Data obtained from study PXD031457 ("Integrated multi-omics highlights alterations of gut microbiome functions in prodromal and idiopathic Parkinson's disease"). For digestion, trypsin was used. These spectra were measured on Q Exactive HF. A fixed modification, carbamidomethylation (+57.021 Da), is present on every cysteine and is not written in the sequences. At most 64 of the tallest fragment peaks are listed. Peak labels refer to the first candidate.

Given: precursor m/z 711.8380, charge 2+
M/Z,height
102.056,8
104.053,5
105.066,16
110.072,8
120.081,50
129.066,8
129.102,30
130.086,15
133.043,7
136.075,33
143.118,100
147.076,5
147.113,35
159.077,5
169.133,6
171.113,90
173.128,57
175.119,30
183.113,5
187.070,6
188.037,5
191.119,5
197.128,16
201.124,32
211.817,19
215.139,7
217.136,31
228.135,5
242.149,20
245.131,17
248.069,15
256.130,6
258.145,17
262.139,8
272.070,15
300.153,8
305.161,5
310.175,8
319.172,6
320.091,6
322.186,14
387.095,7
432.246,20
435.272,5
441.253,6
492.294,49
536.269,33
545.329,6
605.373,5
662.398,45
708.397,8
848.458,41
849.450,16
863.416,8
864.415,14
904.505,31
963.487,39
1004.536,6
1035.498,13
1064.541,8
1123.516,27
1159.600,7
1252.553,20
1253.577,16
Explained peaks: E immonium = 102.056; F immonium = 120.081; C(cam) immonium = 133.043; a2 = 143.118; int. GE-CO = 159.077; b2 = 171.113; y1 = 175.119; int. GE = 187.070; int. GIG = 228.135; b3 = 300.153; y2-NH3 = 305.161; y2 = 322.186; y3 = 435.272; y4 = 492.294; y5 = 605.373; y6 = 662.398; y8 = 848.458; y8 iso1 = 849.450; y9 = 963.487; y10 = 1123.516; y11 = 1252.553; y11 iso1 = 1253.577
Best match: AVECDGEGIGLFR, 0.99
Modified residues: only the fixed ones
Molecular formula: C60H95N17O21S
Cleavages seen: 10 of 12
Residues the ladder does not order: A1-V2, G6-E7